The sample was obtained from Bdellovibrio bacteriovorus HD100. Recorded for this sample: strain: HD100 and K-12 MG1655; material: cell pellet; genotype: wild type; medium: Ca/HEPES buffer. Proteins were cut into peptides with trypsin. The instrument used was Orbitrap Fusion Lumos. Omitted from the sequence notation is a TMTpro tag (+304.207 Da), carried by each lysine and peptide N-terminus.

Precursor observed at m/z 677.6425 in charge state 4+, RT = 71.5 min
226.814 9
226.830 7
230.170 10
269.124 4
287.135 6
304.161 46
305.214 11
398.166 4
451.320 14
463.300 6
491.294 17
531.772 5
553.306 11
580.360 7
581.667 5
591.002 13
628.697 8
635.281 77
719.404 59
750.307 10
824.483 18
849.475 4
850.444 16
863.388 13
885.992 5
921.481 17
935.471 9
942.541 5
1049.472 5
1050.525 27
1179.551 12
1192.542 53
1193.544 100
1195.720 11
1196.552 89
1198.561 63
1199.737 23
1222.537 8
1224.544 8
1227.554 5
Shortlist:
- REEVEDYKIIPFEK 0.99
Formula: C106[13C]21H202N22[15N]6O35
Precursor mass error: -0.2 ppm
Matched intensity: 19%
Bonds covered: 7 of 13
Residues the ladder does not order: R1-E3, V4-D6, Y7-K8, P11-F12
Marked peaks: tag ion (305.214), y1 (451.320), b6^2 (531.772), b8^3 (553.306), y2 (580.360), b9^3 (591.002), b10^3 (628.697), b3 (719.404), y4 (824.483), b9^2 (885.992), b10^2 (942.541)
Further peaks fit a co-eluting peptide: WLDMAEER (2+), giving y2 (304.161), y5 (635.281), y6 (750.307), b4 (850.444), y7 (863.388), b5 (921.481), b6 (1050.525)